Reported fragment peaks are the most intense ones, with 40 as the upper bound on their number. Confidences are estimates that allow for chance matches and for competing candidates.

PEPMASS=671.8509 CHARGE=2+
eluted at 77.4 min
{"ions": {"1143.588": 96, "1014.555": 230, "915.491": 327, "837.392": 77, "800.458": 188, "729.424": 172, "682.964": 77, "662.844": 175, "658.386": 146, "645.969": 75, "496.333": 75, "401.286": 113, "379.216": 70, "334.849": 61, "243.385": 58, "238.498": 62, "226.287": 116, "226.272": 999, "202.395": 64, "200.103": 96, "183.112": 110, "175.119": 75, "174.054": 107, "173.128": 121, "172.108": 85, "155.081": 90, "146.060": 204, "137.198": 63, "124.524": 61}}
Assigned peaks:
  172.11 a2+
  175.12 y1+
  200.10 b2+
  401.29 y3+
  658.39 y6+
  662.84 precursor-H2O++
  729.42 y7+
  800.46 y8+
  915.49 y9+
  1014.56 y10+
  1143.59 y11+
Peptide call: QAEVDAAAADLLR
Estimated confidence: firm, 99%
Calculated mass: 1341.6888 Da; Error: -1.2 ppm; Bonds covered: 8 of 12; Observed mass: 1341.687 Da; Residues the ladder does not order: Q1-A2, A8-D10

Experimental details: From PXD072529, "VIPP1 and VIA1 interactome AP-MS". Species listed for the study: Synechocystis sp. PCC 6803 and Chlamydomonas reinhardtii. Sample details: extract: co-immunoprecipitation eluate, in-gel trypsin digest. The protease here was trypsin. Peptides were fragmented with HCD.